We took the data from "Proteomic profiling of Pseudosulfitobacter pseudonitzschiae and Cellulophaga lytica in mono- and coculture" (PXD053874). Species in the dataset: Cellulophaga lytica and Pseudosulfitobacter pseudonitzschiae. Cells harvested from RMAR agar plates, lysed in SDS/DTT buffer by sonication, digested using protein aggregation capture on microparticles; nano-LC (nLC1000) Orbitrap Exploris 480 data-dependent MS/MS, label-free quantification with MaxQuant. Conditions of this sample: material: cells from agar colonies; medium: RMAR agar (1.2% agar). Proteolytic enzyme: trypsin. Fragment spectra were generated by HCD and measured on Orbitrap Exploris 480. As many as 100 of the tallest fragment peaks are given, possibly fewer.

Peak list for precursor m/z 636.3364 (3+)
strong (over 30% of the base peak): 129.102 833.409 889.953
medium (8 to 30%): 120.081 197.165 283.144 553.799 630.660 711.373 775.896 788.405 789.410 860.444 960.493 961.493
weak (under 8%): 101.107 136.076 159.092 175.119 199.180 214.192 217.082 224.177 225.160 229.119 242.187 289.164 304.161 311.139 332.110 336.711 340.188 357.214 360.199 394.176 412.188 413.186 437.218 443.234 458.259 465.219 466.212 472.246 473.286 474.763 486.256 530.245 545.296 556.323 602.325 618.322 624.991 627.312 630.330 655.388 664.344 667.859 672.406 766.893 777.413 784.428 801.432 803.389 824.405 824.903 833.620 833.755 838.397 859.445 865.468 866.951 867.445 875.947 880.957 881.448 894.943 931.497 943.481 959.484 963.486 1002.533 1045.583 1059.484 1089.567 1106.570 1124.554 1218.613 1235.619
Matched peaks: a(1) = 101.107; immonium F = 120.081; y(1) = 175.119; a(2) = 214.192; int ES = 217.082; b(2)-H2O = 224.177; b(2)-NH3 = 225.160; int ID = 229.119; b(2) = 242.187; y(2) = 304.161; int DES = 332.110; y(5)++ = 336.711; b(3)-NH3 = 340.188; b(3) = 357.214; y(3)-NH3 = 443.234; a(4) = 458.259; y(7)++ = 474.763; b(4) = 486.256; y(9)++ = 553.799; y(4)-NH3 = 556.323; y(10)++ = 618.322; prec-H2O+++ = 630.330; prec-NH3+++ = 630.660; y(5)-NH3 = 655.388; y(11)++ = 667.859; y(12)++ = 711.373; y(13)-H2O++ = 766.893; y(13)++ = 775.896; y(6)-NH3 = 784.428; y(14)-H2O++ = 824.405; y(14)-NH3++ = 824.903; y(14)++ = 833.409; b(15)++ = 866.951; b(15)++ isotope = 867.445; y(15)-NH3++ = 881.448; y(15)++ = 889.953; y(7)-NH3 = 931.497; y(8)-NH3 = 1002.533; y(9)-NH3 = 1089.567; y(10)-NH3 = 1218.613
Proposed sequence: KIDESVESAFEVLRER 99%
Modified residues: none
Molecular formula: C82H135N23O29
Mass error: +4.1 ppm
Matched intensity: 59%
Order not fixed by the main ion series: S8-A9, F10-E11, V12-R14